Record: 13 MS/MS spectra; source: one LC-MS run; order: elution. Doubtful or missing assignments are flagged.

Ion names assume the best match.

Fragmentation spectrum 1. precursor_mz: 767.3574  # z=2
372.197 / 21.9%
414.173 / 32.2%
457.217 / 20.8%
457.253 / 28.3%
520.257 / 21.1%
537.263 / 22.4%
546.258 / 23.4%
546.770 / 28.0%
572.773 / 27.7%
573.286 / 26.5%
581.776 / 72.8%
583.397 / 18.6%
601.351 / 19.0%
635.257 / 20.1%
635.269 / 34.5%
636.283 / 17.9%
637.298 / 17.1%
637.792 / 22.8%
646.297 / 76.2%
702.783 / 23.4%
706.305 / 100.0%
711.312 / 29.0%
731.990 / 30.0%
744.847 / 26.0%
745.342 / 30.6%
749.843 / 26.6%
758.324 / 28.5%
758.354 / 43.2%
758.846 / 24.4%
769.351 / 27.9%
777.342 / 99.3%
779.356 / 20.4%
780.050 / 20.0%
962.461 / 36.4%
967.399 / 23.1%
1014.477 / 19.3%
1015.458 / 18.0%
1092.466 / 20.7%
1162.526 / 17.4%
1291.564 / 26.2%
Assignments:
635.257  y5
706.305  y6 +A
777.342  y7 +A
962.461  y8 +K(cam)
546.258  y9^2 +E
1162.526  y10 +A
581.776  y10^2
1291.564  y11 +E
646.297  y11^2
1014.477  b9
572.773  y10-H2O^2
637.298  y11-H2O^2
637.792  y11-NH3^2
758.354  parent-H2O^2
758.846  parent-NH3^2
Putative peptide: LEEAEK(cam)AADESER
Conf.: 0.75
Runners-up: other (0.25)

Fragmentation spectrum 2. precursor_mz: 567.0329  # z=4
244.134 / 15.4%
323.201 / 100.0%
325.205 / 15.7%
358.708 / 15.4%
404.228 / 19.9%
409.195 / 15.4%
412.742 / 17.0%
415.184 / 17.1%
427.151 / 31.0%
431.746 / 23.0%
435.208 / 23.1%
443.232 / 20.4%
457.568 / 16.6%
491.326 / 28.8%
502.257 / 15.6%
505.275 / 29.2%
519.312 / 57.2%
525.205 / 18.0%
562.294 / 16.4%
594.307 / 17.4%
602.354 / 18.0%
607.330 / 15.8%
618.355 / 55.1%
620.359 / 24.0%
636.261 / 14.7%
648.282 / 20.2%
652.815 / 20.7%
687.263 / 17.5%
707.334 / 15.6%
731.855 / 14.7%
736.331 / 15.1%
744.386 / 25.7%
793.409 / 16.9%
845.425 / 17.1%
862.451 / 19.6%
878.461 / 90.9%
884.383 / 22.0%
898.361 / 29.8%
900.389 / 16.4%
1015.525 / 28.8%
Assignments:
505.275  y4
618.355  y5 +L
878.461  y7 +PY
1015.525  y8 +H
652.815  y10^2 +EC(cam)
519.312  b4
620.359  b5 +T
862.451  b7 +NQ
244.134  y4-H2O^2
602.354  b5-H2O
845.425  b7-NH3
443.232  internal VTNQ
Putative peptide: (cam)-HKPVTNQVEC(cam)HPYLTQEK
Conf.: 0.35
Runners-up: other (0.65)

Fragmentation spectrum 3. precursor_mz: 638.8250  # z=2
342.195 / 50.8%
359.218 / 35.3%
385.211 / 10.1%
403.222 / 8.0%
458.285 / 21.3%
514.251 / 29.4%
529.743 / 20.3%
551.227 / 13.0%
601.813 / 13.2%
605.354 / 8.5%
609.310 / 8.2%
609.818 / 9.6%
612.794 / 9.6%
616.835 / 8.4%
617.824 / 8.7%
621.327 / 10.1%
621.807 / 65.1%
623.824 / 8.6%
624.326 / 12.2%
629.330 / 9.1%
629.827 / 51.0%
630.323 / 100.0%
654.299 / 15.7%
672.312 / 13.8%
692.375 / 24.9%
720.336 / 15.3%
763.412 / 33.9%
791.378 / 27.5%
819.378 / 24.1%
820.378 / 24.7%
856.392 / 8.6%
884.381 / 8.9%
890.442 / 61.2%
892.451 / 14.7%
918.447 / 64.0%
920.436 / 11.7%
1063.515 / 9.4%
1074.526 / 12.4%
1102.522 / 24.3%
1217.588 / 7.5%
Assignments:
692.375  y6
763.412  y7 +A
892.451  y8 +E
1063.515  y10 +GN
672.312  b6
819.378  b7 +F
918.447  b8 +V
1102.522  b10 +PS
654.299  b6-H2O
791.378  a7
629.827  parent-H2O^2
820.378  b7+i
Putative peptide: (cam)-RGNEASFVPSR
Conf.: 0.55
Runners-up: other (0.45)

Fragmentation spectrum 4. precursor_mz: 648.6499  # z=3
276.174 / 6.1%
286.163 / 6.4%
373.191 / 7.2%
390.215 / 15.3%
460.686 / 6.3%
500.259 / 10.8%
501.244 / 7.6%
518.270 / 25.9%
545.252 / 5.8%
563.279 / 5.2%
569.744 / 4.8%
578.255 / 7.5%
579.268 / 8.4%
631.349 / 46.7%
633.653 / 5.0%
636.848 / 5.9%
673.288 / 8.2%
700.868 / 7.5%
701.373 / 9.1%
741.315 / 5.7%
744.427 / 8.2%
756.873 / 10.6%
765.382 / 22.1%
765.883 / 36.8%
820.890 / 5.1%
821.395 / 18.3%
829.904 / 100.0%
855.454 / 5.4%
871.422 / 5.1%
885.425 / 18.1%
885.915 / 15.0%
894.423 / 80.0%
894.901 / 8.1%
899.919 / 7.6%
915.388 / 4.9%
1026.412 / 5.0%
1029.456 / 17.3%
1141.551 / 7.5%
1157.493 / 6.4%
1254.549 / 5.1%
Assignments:
631.349  y5
744.427  y6 +I
700.868  y11^2
765.382  y12^2 +E
829.904  y13^2 +E
894.423  y14^2 +E
855.454  y7-NH3
756.873  y12-NH3^2
820.890  y13-H2O^2
821.395  y13-NH3^2
885.425  y14-H2O^2
885.915  y14-NH3^2
701.373  y11^2+i
765.883  y12^2+i
Putative peptide: (cam)-VEEEEERNQILQNEK
Conf.: 0.40
Runners-up: other (0.60)

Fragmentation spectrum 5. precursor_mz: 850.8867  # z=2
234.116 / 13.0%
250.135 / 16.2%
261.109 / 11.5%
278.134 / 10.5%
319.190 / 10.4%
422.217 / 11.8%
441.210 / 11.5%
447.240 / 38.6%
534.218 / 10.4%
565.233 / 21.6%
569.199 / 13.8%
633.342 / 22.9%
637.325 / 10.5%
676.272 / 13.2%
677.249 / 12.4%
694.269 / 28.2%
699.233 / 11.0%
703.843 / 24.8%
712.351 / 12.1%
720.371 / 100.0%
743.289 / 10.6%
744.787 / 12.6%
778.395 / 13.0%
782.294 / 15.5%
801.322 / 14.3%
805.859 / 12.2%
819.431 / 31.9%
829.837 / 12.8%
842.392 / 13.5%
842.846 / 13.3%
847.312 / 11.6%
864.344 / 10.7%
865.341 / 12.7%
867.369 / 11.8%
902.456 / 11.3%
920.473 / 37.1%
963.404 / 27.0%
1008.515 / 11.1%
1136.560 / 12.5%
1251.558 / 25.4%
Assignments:
633.342  y6
720.371  y7 +S
819.431  y8 +V
920.473  y9 +T
1136.560  y11 +ES
1251.558  y12 +D
565.233  b5
694.269  b6 +E
902.456  y9-H2O
864.344  b8-H2O
963.404  b9-H2O
842.392  parent-NH3^2
Putative peptide: (cam)-GYATDESTVSSVQGSR
Conf.: 0.30
Runners-up: other (0.70)

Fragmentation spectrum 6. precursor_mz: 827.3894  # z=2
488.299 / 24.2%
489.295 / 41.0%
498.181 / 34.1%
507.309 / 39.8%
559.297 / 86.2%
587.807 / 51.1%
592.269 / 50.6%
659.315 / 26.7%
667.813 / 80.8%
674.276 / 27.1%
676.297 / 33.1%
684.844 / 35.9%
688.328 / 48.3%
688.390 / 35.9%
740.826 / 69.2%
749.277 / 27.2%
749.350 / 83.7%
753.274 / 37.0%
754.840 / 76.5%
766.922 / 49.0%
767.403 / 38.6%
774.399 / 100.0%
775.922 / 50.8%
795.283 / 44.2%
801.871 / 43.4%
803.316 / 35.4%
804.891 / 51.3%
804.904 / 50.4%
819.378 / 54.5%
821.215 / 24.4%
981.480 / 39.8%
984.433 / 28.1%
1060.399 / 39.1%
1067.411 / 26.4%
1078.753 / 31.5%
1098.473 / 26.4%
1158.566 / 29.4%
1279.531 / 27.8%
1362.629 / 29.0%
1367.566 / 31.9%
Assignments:
688.390  y6
559.297  y9^2 +HEY
587.807  y10^2 +G
667.813  y11^2 +C(cam)
749.350  y12^2 +Y
674.276  b5
803.316  b6 +E
1067.411  b8 +YT
740.826  y12-NH3^2
Putative peptide: (cam)-VYC(cam)GHEYTVNNLK
Conf.: 0.85
Runners-up: other (0.15)
Modifications: carbamidomethylation on the N-terminus and carbamidomethylation on C3 | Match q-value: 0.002

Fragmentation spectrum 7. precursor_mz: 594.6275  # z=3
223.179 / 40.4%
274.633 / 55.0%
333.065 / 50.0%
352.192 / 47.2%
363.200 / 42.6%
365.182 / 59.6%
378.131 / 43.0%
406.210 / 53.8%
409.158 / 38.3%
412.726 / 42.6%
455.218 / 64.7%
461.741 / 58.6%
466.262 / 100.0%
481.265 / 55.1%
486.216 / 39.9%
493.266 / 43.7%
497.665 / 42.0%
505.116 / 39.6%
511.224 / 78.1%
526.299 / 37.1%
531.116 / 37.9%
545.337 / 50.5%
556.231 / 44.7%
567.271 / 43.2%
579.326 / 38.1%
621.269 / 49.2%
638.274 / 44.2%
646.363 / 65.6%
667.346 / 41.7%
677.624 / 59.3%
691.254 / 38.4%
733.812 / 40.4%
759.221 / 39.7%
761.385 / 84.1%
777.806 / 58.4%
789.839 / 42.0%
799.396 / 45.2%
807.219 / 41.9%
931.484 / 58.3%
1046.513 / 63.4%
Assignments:
646.363  y5
761.385  y6 +D
931.484  y8 +GL
638.274  b4
Putative peptide: (cam)-HEWQVNGLDDIKDR
Conf.: 0.20
Runners-up: H(cam)EWQVNGLDDIKDR (0.10); other (0.70)

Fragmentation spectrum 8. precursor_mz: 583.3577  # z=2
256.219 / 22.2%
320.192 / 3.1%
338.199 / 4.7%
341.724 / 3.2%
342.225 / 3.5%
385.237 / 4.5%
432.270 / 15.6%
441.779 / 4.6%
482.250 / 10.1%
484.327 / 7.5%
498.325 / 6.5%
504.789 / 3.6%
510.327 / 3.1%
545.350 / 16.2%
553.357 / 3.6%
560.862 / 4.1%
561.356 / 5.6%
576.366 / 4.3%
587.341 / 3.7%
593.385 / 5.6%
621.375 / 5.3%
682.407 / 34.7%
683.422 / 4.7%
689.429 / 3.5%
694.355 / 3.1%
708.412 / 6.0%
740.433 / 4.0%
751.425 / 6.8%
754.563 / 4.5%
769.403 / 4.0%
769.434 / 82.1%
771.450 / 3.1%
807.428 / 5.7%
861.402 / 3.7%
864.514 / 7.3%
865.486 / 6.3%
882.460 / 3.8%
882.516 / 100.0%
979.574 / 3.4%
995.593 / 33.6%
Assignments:
545.350  y5
682.407  y6 +H
769.434  y7 +S
882.516  y8 +I
995.593  y9 +L
621.375  b5
751.425  y7-H2O
864.514  y8-H2O
865.486  y8-NH3
Putative peptide: (cam)-LLISHLSGIR
Conf.: 0.85
Runners-up: other (0.15)
Modifications: carbamidomethylation on the N-terminus | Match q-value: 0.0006

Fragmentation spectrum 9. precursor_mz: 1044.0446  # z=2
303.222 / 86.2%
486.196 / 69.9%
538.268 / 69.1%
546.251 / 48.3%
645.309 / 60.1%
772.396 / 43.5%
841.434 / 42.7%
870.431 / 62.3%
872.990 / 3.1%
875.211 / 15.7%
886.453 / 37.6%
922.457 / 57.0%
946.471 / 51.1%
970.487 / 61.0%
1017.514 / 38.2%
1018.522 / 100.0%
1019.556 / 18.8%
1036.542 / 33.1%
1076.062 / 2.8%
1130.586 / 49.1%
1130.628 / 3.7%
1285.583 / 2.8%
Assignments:
946.471  y8
1017.514  y9 +A
1130.586  y10 +L
772.396  b7
886.453  b8 +N
922.457  y17-NH3^2
Putative peptide: LISLTDENALAGNE(cam)ELTVK
Conf.: 0.20
Runners-up: LISLTDENALAGNEE(cam)LTVK (0.20); other (0.60)

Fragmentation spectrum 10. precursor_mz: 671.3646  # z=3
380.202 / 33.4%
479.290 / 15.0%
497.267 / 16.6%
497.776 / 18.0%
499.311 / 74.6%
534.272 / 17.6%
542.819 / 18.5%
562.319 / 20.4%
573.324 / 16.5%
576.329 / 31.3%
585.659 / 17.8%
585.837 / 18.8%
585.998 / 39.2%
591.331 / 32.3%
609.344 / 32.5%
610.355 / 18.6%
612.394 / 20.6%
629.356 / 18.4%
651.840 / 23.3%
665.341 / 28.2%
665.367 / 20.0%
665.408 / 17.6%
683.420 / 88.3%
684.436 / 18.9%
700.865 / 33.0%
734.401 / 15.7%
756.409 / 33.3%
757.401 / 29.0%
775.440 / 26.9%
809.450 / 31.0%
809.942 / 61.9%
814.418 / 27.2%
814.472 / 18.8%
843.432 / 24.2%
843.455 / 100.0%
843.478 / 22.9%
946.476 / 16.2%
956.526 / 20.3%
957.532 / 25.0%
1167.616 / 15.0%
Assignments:
499.311  y4
612.394  y5 +I
683.420  y6 +A
843.455  y7 +C(cam)
956.526  y8 +L
542.819  y9^2 +K
809.450  y14^2
609.344  b5
756.409  b6 +F
665.341  b11^2
700.865  b12^2 +A
757.401  b13^2 +I
591.331  b5-H2O
576.329  b10-H2O^2
665.367  parent-H2O^3
Putative peptide: SLH(cam)TLFGDKLC(cam)AIPNLR
Conf.: 0.35
Runners-up: (cam)-SLHTLFGDKLC(cam)AIPNLR (0.30); other (0.35)

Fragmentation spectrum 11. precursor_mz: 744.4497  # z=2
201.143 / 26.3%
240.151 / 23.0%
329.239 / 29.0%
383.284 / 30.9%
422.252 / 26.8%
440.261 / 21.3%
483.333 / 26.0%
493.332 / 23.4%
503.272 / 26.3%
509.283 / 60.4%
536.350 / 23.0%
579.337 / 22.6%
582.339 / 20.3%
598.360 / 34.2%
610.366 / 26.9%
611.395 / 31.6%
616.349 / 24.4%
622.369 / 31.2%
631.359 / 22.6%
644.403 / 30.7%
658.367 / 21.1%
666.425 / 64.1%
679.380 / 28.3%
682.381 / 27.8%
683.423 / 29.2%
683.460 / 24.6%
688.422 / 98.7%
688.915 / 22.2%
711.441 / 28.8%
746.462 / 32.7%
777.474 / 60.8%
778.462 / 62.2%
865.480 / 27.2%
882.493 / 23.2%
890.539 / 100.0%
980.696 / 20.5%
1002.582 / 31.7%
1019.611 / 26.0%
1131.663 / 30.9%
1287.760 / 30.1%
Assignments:
777.474  y7
890.539  y8 +L
1287.760  y12
644.403  y12^2
598.360  b6
711.441  b7 +L
882.493  b9 +GN
865.480  b9-NH3
Putative peptide: ISGVLQLGNIAFKK
Conf.: 0.35
Runners-up: other (0.65)

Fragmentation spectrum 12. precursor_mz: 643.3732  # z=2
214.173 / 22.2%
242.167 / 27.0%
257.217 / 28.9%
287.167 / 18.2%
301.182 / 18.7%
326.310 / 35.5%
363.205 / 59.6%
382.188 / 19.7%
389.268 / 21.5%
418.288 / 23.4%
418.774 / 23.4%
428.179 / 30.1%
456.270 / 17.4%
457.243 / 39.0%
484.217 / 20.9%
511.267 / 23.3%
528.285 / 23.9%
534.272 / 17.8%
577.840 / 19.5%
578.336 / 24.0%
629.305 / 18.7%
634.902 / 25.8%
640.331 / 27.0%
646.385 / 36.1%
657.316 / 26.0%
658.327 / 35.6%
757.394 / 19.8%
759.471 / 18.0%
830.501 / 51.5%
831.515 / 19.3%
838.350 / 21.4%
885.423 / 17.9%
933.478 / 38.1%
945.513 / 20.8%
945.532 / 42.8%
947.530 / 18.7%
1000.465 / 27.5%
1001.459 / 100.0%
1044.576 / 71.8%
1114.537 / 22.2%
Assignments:
646.385  y5
759.471  y6 +L
830.501  y7 +A
945.532  y8 +D
1044.576  y9 +V
577.840  y10-H2O^2
578.336  y10-H2O^2+i
Putative peptide: LQVDALID(cam)TIK
Conf.: 0.65
Runners-up: other (0.35)

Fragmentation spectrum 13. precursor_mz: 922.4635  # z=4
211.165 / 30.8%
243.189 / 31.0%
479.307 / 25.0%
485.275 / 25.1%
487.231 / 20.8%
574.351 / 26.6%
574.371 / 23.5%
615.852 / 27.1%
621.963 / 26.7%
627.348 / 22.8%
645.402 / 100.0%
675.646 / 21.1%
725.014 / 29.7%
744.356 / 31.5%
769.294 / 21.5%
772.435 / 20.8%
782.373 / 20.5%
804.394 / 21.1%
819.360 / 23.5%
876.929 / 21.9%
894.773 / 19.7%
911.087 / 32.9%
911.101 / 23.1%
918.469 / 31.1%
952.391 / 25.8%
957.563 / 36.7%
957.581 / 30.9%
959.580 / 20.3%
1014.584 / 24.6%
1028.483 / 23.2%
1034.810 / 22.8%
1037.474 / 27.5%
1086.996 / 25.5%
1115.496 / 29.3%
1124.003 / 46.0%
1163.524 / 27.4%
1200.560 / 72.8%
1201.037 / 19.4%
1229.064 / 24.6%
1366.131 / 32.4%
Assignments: no assignments
Putative peptide: no reliable match

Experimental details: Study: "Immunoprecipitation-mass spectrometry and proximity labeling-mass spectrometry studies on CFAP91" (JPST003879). This one is from Mus musculus. The study asks which proteins interact with or lie close to the radial spoke 3 protein CFAP91 in mouse testis and sperm. Testis lysates from wild-type mice and from Cfap91 knockout mice rescued with a CFAP91-BioID2-3xFLAG transgene were immunoprecipitated with anti-FLAG. Sperm from the same genotypes were biotin-labelled and streptavidin pull-downs were analysed by LC-MS/MS. Sample details: method: nanoLC-MS/MS, timsTOF Pro. The protease here was trypsin.